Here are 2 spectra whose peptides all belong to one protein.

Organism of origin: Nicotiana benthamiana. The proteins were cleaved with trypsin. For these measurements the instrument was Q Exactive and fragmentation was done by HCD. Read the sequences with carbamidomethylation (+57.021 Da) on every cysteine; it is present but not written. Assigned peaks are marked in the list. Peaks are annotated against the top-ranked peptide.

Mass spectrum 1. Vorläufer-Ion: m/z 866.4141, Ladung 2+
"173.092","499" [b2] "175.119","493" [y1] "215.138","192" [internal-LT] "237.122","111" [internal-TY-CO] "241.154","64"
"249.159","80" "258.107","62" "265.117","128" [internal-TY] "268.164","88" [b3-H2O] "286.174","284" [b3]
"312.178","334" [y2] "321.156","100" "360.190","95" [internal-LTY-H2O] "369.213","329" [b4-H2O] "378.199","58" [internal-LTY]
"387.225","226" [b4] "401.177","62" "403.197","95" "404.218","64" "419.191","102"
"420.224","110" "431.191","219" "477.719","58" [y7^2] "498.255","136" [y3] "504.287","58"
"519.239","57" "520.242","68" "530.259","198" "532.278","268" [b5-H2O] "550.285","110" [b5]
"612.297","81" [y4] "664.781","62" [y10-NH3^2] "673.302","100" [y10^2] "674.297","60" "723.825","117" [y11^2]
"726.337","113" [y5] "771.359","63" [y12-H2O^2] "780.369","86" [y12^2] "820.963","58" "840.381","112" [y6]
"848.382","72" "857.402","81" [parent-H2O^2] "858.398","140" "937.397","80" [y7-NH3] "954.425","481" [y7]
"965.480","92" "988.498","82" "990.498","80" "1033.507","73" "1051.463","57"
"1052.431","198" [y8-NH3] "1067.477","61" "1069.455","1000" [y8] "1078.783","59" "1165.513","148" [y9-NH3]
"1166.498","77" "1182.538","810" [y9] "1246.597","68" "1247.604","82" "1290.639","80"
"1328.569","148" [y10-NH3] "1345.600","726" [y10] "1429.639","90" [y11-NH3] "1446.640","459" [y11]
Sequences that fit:
  TALTYIDNNNNWHR	0.99

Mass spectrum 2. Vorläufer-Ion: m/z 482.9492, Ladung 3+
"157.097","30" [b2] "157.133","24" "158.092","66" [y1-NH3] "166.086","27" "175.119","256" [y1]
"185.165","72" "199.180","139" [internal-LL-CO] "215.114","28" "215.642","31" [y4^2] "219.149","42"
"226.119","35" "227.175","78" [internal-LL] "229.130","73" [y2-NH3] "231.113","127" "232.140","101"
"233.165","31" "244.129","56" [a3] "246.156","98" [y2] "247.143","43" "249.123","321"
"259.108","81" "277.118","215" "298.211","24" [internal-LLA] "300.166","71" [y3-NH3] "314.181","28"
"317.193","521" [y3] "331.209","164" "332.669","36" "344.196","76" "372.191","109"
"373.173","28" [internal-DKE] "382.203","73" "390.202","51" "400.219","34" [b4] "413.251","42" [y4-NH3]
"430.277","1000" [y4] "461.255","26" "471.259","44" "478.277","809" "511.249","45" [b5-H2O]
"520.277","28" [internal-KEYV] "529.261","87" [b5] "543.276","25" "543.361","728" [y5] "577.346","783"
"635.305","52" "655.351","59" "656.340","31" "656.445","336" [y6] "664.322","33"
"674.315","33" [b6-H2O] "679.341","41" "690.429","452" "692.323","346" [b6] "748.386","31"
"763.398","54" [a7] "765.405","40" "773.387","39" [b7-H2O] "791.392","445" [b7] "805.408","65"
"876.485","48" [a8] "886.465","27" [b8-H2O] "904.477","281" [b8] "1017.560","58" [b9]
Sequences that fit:
  GVDKEYVLLLAAR	0.99
Probably co-isolated: EFIVFVGR/2 at m/z 483.77, with 232.14 = y2; 277.12 = b2; 331.21 = y3; 390.20 = b3; 478.28 = y4; 577.35 = y5; 690.43 = y6

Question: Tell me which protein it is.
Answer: Plasma membrane ATPase (LOC104244523, A0A1U7YHG3, Nicotiana sylvestris).

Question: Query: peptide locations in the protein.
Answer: GVDKEYVLLLAAR (355-367), TALTYIDNNNNWHR (410-423).

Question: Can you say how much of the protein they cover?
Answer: They cover 3% of the protein, 27 of its 952 residues.